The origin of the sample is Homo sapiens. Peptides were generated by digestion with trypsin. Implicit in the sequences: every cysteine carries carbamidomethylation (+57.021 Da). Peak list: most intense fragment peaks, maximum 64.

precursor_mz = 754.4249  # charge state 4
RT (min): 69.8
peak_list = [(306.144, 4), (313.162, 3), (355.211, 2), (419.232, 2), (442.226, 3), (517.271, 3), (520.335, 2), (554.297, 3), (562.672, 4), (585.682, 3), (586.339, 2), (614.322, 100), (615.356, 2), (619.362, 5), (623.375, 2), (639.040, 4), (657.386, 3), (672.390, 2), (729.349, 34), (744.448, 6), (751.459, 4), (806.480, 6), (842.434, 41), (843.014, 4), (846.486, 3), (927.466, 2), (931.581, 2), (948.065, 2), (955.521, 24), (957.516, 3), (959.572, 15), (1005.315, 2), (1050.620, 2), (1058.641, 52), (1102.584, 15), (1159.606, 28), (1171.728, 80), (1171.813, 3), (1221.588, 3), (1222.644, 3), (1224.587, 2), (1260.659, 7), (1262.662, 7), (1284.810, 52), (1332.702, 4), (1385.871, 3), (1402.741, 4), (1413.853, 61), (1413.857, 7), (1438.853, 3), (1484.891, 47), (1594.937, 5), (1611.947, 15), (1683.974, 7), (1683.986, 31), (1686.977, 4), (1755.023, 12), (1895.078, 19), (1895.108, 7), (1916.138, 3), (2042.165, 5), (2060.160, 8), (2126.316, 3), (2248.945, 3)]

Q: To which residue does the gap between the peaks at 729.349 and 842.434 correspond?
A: A residue mass of 113.084, that of leucine or isoleucine (L/I), matches the observed gap of 113.085.

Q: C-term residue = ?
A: R, arginine.

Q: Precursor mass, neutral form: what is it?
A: 3013.670 Da; that is (m/z − 1.00728) times 4.

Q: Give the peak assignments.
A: internal TGF at 306.14, internal LEAQ at 442.23, y4 at 517.27, b4 at 520.34, b17^3 at 585.68, y5 at 614.32, b18^3 at 619.36, b6-NH3 at 657.39, y6 at 729.35, y7 at 842.43, b8 at 846.49, a9 at 931.58, y8 at 955.52, b9 at 959.57, b10 at 1058.64, y9 at 1102.58, y10 at 1159.61, b11 at 1171.73, y11 at 1260.66, b12 at 1284.81, y13 at 1402.74, b13 at 1413.86, b14 at 1484.89, b15-H2O at 1594.94, b16 at 1683.99, b17 at 1755.02, b19-H2O at 1895.08, b20-H2O at 2042.17, b20 at 2060.16

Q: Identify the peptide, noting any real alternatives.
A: {"HILRPGTALVLLEAQAATGFIIDPVENR": 0.99}

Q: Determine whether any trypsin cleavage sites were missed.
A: The peptide contains none.

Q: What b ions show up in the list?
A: b4, b8, b9, b10, b11, b12, b13, b14, b16, b17, b18 and b20.

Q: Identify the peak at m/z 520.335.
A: The m/z 520.335 peak is b4, meaning the first 4 residues (HILR), charge 1+.